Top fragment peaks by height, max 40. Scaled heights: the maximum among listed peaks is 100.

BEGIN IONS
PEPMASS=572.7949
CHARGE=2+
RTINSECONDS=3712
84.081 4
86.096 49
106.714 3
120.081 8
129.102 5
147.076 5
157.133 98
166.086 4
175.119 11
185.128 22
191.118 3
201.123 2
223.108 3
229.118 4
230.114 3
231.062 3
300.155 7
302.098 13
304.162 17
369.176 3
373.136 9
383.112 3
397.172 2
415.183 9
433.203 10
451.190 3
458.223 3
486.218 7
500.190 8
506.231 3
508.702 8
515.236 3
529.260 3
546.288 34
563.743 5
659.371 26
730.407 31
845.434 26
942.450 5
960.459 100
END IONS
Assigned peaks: y1 +R at 175.12, y2 +E at 304.16, y3 +E at 433.20, y4 +L at 546.29, y5 +I at 659.37, y6 +A at 730.41, y7 +D at 845.43, y8 +D at 960.46, b2 +AI at 185.13, b3 +D at 300.16, b4 +D at 415.18, b5 +A at 486.22, y4-NH3 at 529.26, y8-H2O at 942.45, b4-H2O at 397.17, a2 at 157.13, a5 at 458.22, internal-ID-CO at 201.12, internal-ID at 229.12, internal-DD at 231.06, internal-DDA at 302.10, immonium L/I at 86.10
Top candidate: AIDDAILEER [0.99]
Modifications: none | Elemental formula: C48H81N13O19 | Calculated mass: 1143.5772 Da | Mass error: -1.7 ppm | Matched intensity: 85% | Bonds covered: 8 of 9 | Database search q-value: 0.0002 | Observed mass: 1143.575 Da | Termini: one end was not made by the enzyme | Order taken from the database: A1-I2

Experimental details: Taxon: Arabidopsis thaliana. The sample: genotype: DCS2 overexpression (YFP tag); treatment: immunoprecipitation bait DCS2 (YFP tag). The proteins underwent trypsin digestion. The peptide ions were fragmented by HCD; the mass spectrometer was Orbitrap Fusion.